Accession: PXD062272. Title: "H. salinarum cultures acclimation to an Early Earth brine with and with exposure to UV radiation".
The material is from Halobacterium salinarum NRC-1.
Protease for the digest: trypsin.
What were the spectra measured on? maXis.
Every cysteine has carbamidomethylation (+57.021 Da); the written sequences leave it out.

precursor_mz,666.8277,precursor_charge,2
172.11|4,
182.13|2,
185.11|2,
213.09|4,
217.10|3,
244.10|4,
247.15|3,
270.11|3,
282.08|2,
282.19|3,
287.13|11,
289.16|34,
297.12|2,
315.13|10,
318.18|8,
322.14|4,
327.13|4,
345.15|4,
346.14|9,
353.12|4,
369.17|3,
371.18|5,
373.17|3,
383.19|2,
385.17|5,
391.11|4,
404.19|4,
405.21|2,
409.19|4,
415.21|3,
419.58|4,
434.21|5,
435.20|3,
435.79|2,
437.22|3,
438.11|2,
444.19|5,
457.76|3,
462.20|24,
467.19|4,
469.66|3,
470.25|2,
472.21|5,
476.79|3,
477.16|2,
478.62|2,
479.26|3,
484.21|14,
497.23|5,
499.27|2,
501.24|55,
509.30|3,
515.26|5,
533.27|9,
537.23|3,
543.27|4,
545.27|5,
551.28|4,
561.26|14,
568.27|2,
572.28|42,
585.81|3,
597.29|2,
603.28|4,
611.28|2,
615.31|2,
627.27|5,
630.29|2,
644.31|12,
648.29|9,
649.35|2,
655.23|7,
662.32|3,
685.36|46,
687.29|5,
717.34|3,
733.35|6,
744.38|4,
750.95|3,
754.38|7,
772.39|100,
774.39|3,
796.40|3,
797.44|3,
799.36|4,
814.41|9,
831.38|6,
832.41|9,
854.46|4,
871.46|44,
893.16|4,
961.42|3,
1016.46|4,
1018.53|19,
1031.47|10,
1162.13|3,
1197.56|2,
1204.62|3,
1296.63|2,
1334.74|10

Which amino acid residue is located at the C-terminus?
That is arginine (R).

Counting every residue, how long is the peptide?
Residue count: 13.

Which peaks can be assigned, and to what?
289.16	y2
404.19	y3
501.24	y4
572.28	y5
685.36	y6
772.39	y7
871.46	y8
1018.53	y9
1204.62	y11
315.13	b4
462.20	b5
561.26	b6
648.29	b7
832.41	b9
484.21	y4-NH3
754.38	y7-H2O
297.12	b4-H2O
444.19	b5-H2O
543.27	b6-H2O
630.29	b7-H2O
814.41	b9-H2O
287.13	a4
533.27	a6
213.09	int. PD
247.15	int. FV
318.18	int. AFV
327.13	int. PDN
405.21	int. AFVS

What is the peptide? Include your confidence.
1. GADAFVSLAPDNR - very strong